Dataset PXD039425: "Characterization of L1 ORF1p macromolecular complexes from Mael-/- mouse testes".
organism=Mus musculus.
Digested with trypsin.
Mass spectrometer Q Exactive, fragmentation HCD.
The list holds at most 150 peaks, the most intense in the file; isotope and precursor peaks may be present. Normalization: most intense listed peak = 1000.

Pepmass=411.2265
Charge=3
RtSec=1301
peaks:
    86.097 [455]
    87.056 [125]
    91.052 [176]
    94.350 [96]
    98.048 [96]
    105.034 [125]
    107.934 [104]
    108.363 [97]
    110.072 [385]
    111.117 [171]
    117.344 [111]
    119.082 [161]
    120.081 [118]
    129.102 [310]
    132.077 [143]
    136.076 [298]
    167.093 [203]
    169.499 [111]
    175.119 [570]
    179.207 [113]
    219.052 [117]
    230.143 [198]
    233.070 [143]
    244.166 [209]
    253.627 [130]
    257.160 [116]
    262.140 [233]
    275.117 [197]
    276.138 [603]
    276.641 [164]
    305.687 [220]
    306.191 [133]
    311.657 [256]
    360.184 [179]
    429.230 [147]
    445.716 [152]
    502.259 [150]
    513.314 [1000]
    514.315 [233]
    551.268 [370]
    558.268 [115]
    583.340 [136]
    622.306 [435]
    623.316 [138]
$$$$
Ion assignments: 175.12: y1 +R; 513.31: y4 +PLQ; 257.16: y4^2; 305.69: y5^2 +P; 551.27: b4; 276.14: b4^2; 622.31: b5 +A; 311.66: b5^2; 360.18: b6^2 +P; 167.09: a1; 86.10: L/I immonium; 110.07: H immonium; 276.64: b4^2 M+1; 306.19: y5^2 M+1; 514.32: y4 M+1
Candidate peptides:
1. H[Carbamidomethyl]RAEAPPLQR | 0.35
2. [Carbamidomethyl]-HRAEAPPLQR | 0.35
3. HRAE[Carbamidomethyl]APPLQR | 0.15
4. something unlisted | 0.15
Same sequence; the site is what is uncertain.
Source protein: Interferon-inducible double-stranded RNA-dependent protein kinase activator A (Prkra, Q9WTX2) | Organism: Mus musculus | Neutral mass: 1230.658 Da